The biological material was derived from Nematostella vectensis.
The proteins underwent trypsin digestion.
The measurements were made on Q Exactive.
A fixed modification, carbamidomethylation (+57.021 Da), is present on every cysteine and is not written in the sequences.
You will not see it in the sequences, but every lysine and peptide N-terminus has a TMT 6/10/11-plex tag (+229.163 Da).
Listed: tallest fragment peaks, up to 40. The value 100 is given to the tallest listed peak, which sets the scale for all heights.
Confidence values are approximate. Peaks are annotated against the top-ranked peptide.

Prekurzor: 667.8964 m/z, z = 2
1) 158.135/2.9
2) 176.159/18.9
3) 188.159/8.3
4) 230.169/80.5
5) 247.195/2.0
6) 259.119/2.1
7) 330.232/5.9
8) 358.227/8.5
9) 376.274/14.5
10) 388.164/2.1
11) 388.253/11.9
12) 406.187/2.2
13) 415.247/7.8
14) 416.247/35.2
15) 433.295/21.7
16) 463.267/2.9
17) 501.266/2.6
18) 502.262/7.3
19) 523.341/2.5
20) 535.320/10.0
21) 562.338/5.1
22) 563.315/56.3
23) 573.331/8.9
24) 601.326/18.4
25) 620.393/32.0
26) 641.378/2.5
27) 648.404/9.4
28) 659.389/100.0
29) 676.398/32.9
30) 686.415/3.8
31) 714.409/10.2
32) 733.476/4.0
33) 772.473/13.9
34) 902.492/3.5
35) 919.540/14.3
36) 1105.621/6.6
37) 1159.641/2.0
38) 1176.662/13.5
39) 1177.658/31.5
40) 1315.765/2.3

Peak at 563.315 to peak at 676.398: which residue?
The distance between the peaks is 113.083, which fits the residue mass of leucine or isoleucine (L/I), 113.084.

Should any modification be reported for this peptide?
None.

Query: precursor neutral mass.
1333.778 Da, the result of (m/z minus 1.00728) times 2.

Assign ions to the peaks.
m/z 659.389: y4
m/z 230.169: intact tag
m/z 563.315: b2
m/z 416.247: b1
m/z 676.398: b3
m/z 433.295: y2
m/z 376.274: y1
m/z 919.540: y6
m/z 772.473: y5
m/z 388.253: a1
m/z 535.320: a2
m/z 648.404: a3
m/z 562.338: y3
m/z 902.492: b5
m/z 641.378: y4-H2O

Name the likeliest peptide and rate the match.
WFIPEGK 99%

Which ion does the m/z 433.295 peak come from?
The ion observed at m/z 433.295 is y2. It represents the last 2 residues (GK), charge 1+.